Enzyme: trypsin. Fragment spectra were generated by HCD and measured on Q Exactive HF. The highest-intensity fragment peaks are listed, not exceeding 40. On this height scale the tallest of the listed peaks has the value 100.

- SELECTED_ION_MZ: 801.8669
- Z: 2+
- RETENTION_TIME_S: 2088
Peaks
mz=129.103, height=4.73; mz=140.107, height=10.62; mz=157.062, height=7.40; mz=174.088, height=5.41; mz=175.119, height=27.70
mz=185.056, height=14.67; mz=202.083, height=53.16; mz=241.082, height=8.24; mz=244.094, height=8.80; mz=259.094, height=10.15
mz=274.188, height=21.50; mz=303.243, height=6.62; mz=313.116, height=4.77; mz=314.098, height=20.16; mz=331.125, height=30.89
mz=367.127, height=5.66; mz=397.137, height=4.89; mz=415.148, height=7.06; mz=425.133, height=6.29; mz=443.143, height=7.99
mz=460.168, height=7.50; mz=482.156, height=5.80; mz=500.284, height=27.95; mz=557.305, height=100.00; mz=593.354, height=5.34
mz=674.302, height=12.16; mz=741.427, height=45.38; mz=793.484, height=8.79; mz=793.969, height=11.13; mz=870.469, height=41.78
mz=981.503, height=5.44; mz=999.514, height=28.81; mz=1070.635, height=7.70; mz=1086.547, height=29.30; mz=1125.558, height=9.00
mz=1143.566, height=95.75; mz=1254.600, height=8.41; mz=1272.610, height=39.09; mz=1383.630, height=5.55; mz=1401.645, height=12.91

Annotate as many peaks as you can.
y1 +R (175.119), y2 +V (274.188), y4 +PE (500.284), y5 +G (557.305), y6 +K[+56.0262] (741.427), y7 +E (870.469), y8 +E (999.514), y9 +S (1086.547), y10 +G (1143.566), y11 +E (1272.610), y12 +E (1401.645), b2 +SN (202.083), b3 +E (331.125), b4 +E (460.168), y8-H2O (981.503), y10-H2O (1125.558), y11-H2O (1254.600), y12-H2O (1383.630), b2-NH3 (185.056), b3-H2O (313.116), b3-NH3 (314.098), b4-NH3 (443.143), a2 (174.088), int. EE-H2O (241.082), int. NE (244.094), int. EE (259.094)

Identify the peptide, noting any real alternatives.
SNEEGSEEK[+56.0262]GPEVR
Match probability: 90%